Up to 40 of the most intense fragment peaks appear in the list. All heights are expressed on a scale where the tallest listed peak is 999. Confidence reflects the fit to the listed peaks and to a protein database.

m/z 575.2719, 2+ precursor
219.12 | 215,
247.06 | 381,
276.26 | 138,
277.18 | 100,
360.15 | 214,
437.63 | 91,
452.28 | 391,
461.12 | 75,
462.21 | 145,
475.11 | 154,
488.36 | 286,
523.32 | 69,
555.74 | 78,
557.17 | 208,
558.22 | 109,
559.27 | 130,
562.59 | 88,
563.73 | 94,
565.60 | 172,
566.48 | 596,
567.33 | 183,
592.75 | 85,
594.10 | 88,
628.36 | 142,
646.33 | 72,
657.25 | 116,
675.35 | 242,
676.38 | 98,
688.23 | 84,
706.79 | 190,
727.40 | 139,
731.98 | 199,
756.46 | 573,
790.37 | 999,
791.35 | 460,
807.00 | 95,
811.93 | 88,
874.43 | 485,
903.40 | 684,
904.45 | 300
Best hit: DMIDVNWTR, 99%
PTMs: none | Elemental formula: C49H76N14O16S | Mass error: +0.7 ppm | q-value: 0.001 | Source protein: Ferredoxin--nitrite reductase, chloroplastic (KP509_19G051000, A0A8T2SM98) | Residues: 414-422 | Order not fixed by the main ion series: D1-M2, V5-N6, T8-R9
Ions assigned: y6 at 790.37 | y7 at 903.40 | p-H2O^2 at 566.48 | b7 at 874.43 | y6 iso1 at 791.35 | y7^2 at 452.28 | b2 at 247.06 | y7 iso1 at 904.45 | y5 at 675.35 | a2 at 219.12 | b3 at 360.15 | b4 at 475.11 | y3 at 462.21 | y2 at 276.26 | y4-NH3 at 559.27 | y5 iso1 at 676.38 | b6 at 688.23

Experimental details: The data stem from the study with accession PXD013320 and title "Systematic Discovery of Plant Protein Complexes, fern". This sample is of Ceratopteris richardii origin. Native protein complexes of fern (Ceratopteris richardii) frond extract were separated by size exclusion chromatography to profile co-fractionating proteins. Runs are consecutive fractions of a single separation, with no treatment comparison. Digested with trypsin. Instrument = Orbitrap Fusion. Fragment masses are of low resolution, good to about 0.5 m/z.